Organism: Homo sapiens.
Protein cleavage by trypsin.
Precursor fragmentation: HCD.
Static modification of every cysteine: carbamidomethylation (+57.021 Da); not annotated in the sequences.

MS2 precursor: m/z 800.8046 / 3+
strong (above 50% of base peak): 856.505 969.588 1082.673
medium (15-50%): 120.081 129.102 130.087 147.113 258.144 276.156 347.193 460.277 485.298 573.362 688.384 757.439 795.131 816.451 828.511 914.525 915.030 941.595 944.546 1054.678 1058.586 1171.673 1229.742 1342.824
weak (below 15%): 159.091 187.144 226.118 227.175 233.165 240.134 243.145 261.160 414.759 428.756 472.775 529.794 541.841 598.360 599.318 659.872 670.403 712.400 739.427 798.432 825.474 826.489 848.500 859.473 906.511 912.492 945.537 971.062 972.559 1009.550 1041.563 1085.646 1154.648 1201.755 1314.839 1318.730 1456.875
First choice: WLRTISVILFLNKQDLLAEK, very high
Elemental formula: C113H186N28O29
Calculated monoisotopic mass: 2399.3941 Da
Share of listed intensity explained: 88%
Bonds covered: 15 of 19
Protein match: Guanine nucleotide-binding protein G(s) subunit alpha isoforms short (GNAS, P63092)
Protein positions: 281-300
Species: Homo sapiens
Measured neutral mass: 2399.392 Da
Order not fixed by the main ion series: W1-I5
Ion assignments: imm F 120.081; y1-H2O 129.102; y1-NH3 130.087; y1 147.113; imm W 159.091; int IL 227.175; int LF-CO 233.165; int NK 243.145; y2-H2O 258.144; int LF 261.160; y2 276.156; y3 347.193; b7++ 428.756; y4 460.277; y8++ 472.775; b8++ 485.298; y9++ 529.794; b9++ 541.841; y5 573.362; y11++ 659.872; b5 670.403; y6 688.384; b6-H2O 739.427; b6 757.439; precursor-NH3+++ 795.131; y7-H2O 798.432; y7 816.451; a7 828.511; b14-NH3++ 848.500; b7 856.505; b15++ 914.525; b15++ 13C 915.030; a8 941.595; y8 944.546; b8 969.588; b16++ 971.062; y9-NH3 1041.563; a9 1054.678; y9 1058.586; b9 1082.673; y10-NH3 1154.648; y10 1171.673; b10 1229.742; a11 1314.839; y11 1318.730; b11 1342.824; b12 1456.875